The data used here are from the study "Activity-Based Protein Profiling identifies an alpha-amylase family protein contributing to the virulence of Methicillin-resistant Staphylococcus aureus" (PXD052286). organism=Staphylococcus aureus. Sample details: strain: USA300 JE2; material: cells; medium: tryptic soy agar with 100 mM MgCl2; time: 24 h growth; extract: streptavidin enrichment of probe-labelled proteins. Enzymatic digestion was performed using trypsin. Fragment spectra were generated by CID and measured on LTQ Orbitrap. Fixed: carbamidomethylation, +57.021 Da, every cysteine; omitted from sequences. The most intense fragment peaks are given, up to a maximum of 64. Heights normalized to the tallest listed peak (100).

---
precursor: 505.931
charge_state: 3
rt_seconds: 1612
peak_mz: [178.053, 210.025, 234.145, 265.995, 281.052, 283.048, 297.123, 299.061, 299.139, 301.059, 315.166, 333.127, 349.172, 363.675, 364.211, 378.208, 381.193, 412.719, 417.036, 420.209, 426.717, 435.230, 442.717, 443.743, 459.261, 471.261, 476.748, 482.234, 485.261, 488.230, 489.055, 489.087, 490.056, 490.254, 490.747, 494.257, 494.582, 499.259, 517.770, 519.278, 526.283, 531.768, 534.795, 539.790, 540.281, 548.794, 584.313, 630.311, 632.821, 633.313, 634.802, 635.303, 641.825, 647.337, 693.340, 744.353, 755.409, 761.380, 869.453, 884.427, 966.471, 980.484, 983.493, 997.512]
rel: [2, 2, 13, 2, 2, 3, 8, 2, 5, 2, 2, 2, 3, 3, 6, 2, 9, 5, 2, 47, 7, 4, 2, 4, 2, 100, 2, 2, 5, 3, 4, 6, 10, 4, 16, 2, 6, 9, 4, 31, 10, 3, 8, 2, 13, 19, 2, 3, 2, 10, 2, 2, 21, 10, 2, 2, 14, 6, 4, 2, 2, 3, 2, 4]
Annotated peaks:
mz,ion
234.145,y2 +SK
349.172,y3 +D
420.209,y4 +A
519.278,y5 +V
647.337,y6 +Q
761.380,y7 +N
381.193,y7++
755.409,b6
378.208,b6++
869.453,b7 +N
435.230,b7++
997.512,b8 +Q
499.259,b8++
548.794,b9++ +V
584.313,b10++ +A
641.825,b11++ +D
630.311,y6-NH3
315.166,y6-H2O++
744.353,y7-NH3
693.340,y12-NH3++
426.717,b7-NH3++
980.484,b8-NH3
490.254,b8-H2O++
490.747,b8-NH3++
539.790,b9-H2O++
540.281,b9-NH3++
632.821,b11-H2O++
633.313,b11-NH3++
Leading candidate: LYHDLLNQVADSK, probability 0.99
Molecular formula: C67H106N18O22
Calculated mass: 1514.7729 Da
Matched intensity: 54%
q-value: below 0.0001
Observed mass: 1514.771 Da
Stretches of unproven order: L1-L6, S12-K13